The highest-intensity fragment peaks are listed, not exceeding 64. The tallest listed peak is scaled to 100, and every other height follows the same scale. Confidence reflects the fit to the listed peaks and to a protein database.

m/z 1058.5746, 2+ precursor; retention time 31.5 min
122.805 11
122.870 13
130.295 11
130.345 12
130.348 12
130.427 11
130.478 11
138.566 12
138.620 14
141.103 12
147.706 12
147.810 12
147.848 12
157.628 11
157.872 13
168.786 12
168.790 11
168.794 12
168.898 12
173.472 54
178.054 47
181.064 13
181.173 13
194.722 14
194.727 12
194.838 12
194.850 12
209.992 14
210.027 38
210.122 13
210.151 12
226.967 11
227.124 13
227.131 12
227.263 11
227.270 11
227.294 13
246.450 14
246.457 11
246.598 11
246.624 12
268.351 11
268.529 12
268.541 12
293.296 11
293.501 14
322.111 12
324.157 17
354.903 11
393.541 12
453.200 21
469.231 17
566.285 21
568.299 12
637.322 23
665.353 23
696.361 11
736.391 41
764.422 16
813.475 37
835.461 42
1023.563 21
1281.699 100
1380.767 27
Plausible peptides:
  APPEELVVPEEIPVVEEIK	60%
  something else	40%
Matched peaks: 141.10 a2 | 324.16 PPE internal | 453.20 PPEE internal | 469.23 PEEL internal | 566.29 PPEEL internal | 568.30 PEELV internal | 637.32 b6 | 665.35 PPEELV internal | 736.39 b7 | 813.48 y7 | 835.46 b8 | 1281.70 y11 | 1380.77 y12

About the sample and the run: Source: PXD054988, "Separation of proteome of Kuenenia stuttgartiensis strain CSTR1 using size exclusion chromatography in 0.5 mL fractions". The analysed material came from Candidatus Kuenenia stuttgartensis. The sample: run type: fraction series; strain: CSTR1; material: cell extract; extract: size exclusion fraction F4 (0.5 mL); fraction: F4. The proteins had been digested by trypsin. These are HCD spectra acquired on Orbitrap Fusion.